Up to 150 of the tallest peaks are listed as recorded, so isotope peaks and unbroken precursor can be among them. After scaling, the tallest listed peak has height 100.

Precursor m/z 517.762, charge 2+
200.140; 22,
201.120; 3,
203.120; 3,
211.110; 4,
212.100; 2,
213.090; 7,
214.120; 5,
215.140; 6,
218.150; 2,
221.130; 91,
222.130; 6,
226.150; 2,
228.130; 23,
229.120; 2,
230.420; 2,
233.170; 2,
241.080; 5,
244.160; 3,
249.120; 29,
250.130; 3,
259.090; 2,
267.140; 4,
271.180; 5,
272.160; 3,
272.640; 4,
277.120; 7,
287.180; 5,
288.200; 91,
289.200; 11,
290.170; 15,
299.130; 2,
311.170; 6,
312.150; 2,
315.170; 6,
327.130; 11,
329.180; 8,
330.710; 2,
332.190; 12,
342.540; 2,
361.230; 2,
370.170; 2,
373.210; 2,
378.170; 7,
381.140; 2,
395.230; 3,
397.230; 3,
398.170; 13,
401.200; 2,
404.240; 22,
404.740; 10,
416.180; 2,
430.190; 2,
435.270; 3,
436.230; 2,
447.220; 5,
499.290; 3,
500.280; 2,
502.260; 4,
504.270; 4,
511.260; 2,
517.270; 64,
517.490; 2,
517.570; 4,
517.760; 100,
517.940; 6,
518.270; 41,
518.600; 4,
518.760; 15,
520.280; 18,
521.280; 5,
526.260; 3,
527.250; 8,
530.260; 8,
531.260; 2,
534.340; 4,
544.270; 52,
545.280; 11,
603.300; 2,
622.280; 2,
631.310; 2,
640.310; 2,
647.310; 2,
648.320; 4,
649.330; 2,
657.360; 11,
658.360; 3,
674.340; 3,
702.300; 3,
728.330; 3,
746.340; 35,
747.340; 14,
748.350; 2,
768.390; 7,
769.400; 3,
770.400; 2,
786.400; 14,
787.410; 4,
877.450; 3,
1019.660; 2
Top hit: TFELPDNAK
Reliability: 99%
Elemental formula: C46H71N11O16
Matched intensity: 43%
Neutral mass: 1033.509 Da
Specificity: one end was not made by the enzyme
Peak identities: y2-H2O = 200.140, y2-NH3 = 201.120, y2 = 218.150, a2 = 221.130, b2 = 249.120, y5^2 = 272.640, y3-NH3 = 315.170, internal-PDN = 327.130, y6^2 = 329.180, y3 = 332.190, b3 = 378.170, internal-PDNA = 398.170, y4-NH3 = 430.190, y4 = 447.220, precursor^2 = 517.760, y5-H2O = 526.260, y5-NH3 = 527.250, y5 = 544.270, y6 = 657.360, y6 isotope = 658.360, y7-H2O = 768.390, y7-H2O isotope = 769.400, y7-H2O 2nd isotope = 770.400, y7 = 786.400, y7 isotope = 787.410

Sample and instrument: The sample was taken from Rattus norvegicus. The study compares the hepatotoxicity of 3-n-butylphthalide and its major metabolites in primary human and rat hepatocytes, and maps covalent protein adducts formed by the reactive metabolite 3-OH-NBP. It also tests whether glutathione or N-acetylcysteine reduces these adducts. The single deposited run appears to be a control sample from rat hepatocytes. The digesting enzyme was trypsin. Data acquired on Q Exactive HF-X.